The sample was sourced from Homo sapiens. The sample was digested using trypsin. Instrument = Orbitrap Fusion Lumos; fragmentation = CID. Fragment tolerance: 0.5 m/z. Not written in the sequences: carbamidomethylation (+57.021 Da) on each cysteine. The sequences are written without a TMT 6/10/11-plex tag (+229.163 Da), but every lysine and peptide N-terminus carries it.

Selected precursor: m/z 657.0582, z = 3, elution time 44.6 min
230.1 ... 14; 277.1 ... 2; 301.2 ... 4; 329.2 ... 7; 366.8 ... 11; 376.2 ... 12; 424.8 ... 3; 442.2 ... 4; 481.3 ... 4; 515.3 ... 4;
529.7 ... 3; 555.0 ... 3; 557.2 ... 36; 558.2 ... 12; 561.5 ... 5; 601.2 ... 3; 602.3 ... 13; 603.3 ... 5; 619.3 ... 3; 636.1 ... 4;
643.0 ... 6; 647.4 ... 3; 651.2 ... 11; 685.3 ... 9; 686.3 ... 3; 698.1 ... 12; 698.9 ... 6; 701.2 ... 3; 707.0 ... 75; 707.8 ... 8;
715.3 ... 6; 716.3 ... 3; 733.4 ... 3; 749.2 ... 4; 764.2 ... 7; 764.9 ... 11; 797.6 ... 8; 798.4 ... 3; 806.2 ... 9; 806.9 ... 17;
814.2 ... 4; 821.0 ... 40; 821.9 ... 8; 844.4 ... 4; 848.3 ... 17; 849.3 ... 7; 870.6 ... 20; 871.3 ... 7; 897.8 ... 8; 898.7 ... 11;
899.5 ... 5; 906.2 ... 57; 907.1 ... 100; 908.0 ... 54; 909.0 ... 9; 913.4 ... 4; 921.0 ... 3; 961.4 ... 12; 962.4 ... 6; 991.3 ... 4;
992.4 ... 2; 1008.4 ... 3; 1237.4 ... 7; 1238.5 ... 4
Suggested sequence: VLDQYIFELSRK
Estimated probability: 99%
Competing matches: none found
PTMs: only the fixed ones
Formula: C86[13C]8H151N19[15N]2O24
Calculated monoisotopic mass: 1968.1450 Da
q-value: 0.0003
Protein: Vitamin D-binding protein (GC, Q3MHN5)
Location: 341-352
Organism: Bos taurus
Neutral mass: 1968.153 Da
Assigned peaks: 707.0 y9²⁺, 821.0 y11²⁺, 557.2 b3, 848.3 b5, 602.3 y3-NH3, 961.4 b6, 376.2 y1, 558.2 b3 isotope, 366.8 y4²⁺, 651.2 precursor-H2O³⁺, 764.9 y10²⁺, 685.3 b4, 797.6 b11²⁺, 329.2 b1, 849.3 b5 isotope, 1237.4 b8, 962.4 b6 isotope, 643.0 y8²⁺, 715.3 y4-NH3, 603.3 y3-NH3 isotope, 844.4 y5-NH3, 1238.5 b8 isotope, 515.3 y2-NH3, 481.3 b6²⁺, 442.2 b2, 716.3 y4-NH3 isotope, 686.3 b4 isotope, 601.2 y3-H2O, 619.3 y3